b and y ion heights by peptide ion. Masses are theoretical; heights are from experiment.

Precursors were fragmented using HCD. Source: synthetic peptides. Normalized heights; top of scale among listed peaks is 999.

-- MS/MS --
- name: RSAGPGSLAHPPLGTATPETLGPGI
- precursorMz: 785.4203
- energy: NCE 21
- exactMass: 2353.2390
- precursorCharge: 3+
m/z  intensità  assegnazione
189.12  19  y2
286.18  544  y3
343.20  464  y4
456.28  103  y5
467.75  14  b10(2+)
557.33  64  y6
613.31  8  b7
621.34  10  b13(2+)
735.89  32  b16(2+)
779.42  328  y16(2+)
783.42  120  y8
786.42  465  b17(2+)
899.47  134  b19(2+)
934.49  48  b10
949.99  226  b20(2+)
1006.53  790  b21(2+)
1020.54  33  y22(2+)
1035.04  999  b22(2+)
1112.08  30  b24(2+)

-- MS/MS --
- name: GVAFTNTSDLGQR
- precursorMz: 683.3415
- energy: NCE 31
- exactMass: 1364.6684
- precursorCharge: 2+
m/z  intensità  assegnazione
157.10  397  b2
175.12  79  y1
228.13  658  b3
303.18  30  y2
360.20  200  y3
375.20  50  b4
445.72  9  y8(2+)
473.28  336  y4
476.25  49  b5
496.24  22  y9(2+)
569.78  36  y10(2+)
588.31  139  y5
590.29  8  b6
605.30  7  y11(2+)
675.34  399  y6
691.34  9  b7
776.39  405  y7
890.43  662  y8
991.48  999  y9
1138.55  269  y10
1191.56  26  b12
1209.59  168  y11

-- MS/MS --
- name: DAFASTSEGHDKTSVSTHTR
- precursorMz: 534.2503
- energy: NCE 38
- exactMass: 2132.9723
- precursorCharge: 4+
m/z  intensità  assegnazione
175.12  192  y1
187.07  407  b2
201.11  16  y5(3+)
207.12  75  y3(2+)
257.64  23  y4(2+)
276.17  142  y2
301.16  100  y5(2+)
334.14  219  b3
394.21  18  y7(2+)
405.18  16  b4
413.23  216  y3
423.55  21  y11(3+)
442.56  49  y12(3+)
508.78  25  y9(2+)
514.27  282  y4
514.58  51  y14(3+)
548.26  77  y15(3+)
566.29  65  y10(2+)
577.27  96  y16(3+)
600.95  21  y17(3+)
601.31  999  y5
634.82  183  y11(2+)
663.33  377  y12(2+)
700.37  272  y6
727.85  156  y13(2+)
771.37  601  y14(2+)
787.41  454  y7
821.89  266  y15(2+)
865.41  404  y16(2+)
888.45  492  y8
900.93  98  y17(2+)
1016.55  332  y9
1131.58  244  y10

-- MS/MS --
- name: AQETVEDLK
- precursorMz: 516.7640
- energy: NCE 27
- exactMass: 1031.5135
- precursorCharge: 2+
m/z  intensità  assegnazione
147.11  316  y1
200.10  717  b2
260.20  194  y2
329.15  154  b3
375.22  57  y3
481.25  142  y8(2+)
504.27  135  y4
603.33  183  y5
704.38  391  y6
833.43  999  y7

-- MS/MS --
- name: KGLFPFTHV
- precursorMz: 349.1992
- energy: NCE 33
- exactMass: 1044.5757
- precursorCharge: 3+
m/z  intensità  assegnazione
118.09  49  y1
186.12  124  b2
255.15  999  y2
299.21  666  b3
300.66  251  y5(2+)
356.19  410  y3
446.28  647  b4
503.26  362  y4
543.33  42  b5
600.31  204  y5

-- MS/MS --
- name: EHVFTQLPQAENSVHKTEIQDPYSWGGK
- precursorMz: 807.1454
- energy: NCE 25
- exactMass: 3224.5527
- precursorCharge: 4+
m/z  intensità  assegnazione
147.11  100  y1
204.13  114  y2
261.16  138  y3
267.11  580  b2
366.18  463  b3
371.68  47  b6(2+)
397.70  117  y7(2+)
428.22  72  b7(2+)
447.24  101  y4
513.25  165  b4
534.27  142  y5
540.78  64  b9(2+)
576.30  66  b10(2+)
611.30  83  y16(3+)
614.29  127  b5
649.66  79  b17(3+)
692.68  75  b18(3+)
697.33  49  y6
716.01  51  y19(3+)
730.37  77  b19(3+)
741.35  55  b13(2+)
742.35  686  b6
754.87  46  y13(2+)
790.89  43  b14(2+)
791.05  999  y21(3+)
794.38  977  y7
811.40  135  b21(3+)
823.40  205  y14(2+)
828.74  121  y22(3+)
855.44  766  b7
871.43  62  y23(3+)
872.94  89  y15(2+)
905.11  77  y24(3+)
909.41  273  y8
916.45  133  y16(2+)
954.13  93  y25(3+)
973.47  222  y17(2+)
973.99  225  b17(2+)
1037.47  193  y9
1038.00  189  y18(2+)
1038.51  394  b18(2+)
1073.51  395  y19(2+)
1080.55  73  b9
1137.54  118  y20(2+)
1150.55  90  y10
1186.07  927  y21(2+)
1242.61  74  y22(2+)
1279.60  47  y11
1380.64  95  y12

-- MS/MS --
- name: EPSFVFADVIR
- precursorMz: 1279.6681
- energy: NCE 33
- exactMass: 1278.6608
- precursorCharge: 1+
m/z  intensità  assegnazione
175.12  236  y1
288.20  37  y2
387.27  651  y3
461.20  60  b4
502.30  53  y4
560.27  70  b5
707.34  72  b6
720.40  68  y6
893.40  88  b8
992.47  63  b9
1053.57  103  y9
1150.63  999  y10

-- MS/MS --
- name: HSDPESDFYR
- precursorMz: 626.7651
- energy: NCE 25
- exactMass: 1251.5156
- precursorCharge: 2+
m/z  intensità  assegnazione
175.12  59  y1
225.10  658  b2
338.18  14  y2
340.13  725  b3
437.18  3  b4
457.21  46  y7(2+)
485.25  246  y3
514.72  5  y8(2+)
566.22  38  b5
600.28  9  y4
653.25  8  b6
687.31  74  y5
768.28  140  b7
816.35  17  y6
913.41  999  y7
915.35  31  b8
1028.43  490  y8
1078.41  25  b9
1115.46  468  y9

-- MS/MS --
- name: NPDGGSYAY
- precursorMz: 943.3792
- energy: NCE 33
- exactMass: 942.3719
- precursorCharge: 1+
m/z  intensità  assegnazione
182.08  91  y1
212.10  777  b2
253.12  204  y2
327.13  999  b3
384.15  295  b4
416.18  83  y3
441.17  445  b5
528.20  805  b6
617.26  45  y6
691.27  441  b7
762.31  316  b8
829.34  634  y8

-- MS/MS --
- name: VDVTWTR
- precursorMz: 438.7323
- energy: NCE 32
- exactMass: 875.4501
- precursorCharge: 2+
m/z  intensità  assegnazione
175.12  179  y1
215.10  526  b2
276.17  111  y2
282.15  15  y4(2+)
314.17  42  b3
331.68  2  y5(2+)
415.22  18  b4
462.25  426  y3
563.29  983  y4
662.36  999  y5
777.39  901  y6

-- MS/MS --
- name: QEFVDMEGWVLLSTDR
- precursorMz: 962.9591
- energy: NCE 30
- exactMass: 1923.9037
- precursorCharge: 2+
m/z  intensità  assegnazione
175.12  290  y1
258.11  650  b2
405.18  573  b3
478.23  756  y4
591.31  546  y5
704.39  701  y6
803.46  555  y7
989.54  189  y8
1046.56  990  y9
1175.61  755  y10
1306.65  586  y11
1421.67  999  y12
1520.74  294  y13
1667.81  229  y14

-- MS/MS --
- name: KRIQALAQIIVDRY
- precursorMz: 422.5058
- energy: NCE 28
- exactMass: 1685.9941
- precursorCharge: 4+
m/z  intensità  assegnazione
182.08  82  y1
276.64  29  y4(2+)
303.86  18  b8(3+)
333.18  22  y5(2+)
338.18  92  y2
355.74  43  b6(2+)
391.26  119  b7(2+)
412.27  14  b11(3+)
453.21  179  y3
455.29  644  b8(2+)
511.83  290  b9(2+)
520.31  12  y13(3+)
526.35  18  b4
552.28  999  y4
568.37  11  b10(2+)
581.33  40  y10(2+)
597.38  34  b5
665.36  272  y5
710.47  52  b6
778.45  24  y6
781.50  38  b7
909.56  97  b8